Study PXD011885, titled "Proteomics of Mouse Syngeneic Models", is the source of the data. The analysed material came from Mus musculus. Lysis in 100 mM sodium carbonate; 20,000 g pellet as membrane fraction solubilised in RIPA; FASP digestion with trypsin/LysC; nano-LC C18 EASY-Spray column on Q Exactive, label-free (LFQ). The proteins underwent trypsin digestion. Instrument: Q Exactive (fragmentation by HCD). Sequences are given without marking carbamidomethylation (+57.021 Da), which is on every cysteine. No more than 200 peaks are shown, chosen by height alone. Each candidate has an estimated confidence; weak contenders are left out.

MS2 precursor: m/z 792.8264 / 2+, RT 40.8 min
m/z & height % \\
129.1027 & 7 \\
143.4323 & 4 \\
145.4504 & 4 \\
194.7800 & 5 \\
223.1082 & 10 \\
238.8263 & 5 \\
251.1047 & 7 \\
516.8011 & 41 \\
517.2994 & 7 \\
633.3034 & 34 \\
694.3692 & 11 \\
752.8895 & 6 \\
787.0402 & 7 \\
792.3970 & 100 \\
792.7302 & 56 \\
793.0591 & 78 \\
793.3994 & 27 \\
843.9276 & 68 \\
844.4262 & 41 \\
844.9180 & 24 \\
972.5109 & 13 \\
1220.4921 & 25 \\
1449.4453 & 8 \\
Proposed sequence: SYNPNDTCPASCAK
Confidence: 60%
Observed mass: 1583.638 Da
Identified fragments: 129.1027 -> y1-18, 223.1082 -> a2, 251.1047 -> b2, 633.3034 -> y6, 1220.4921 -> y11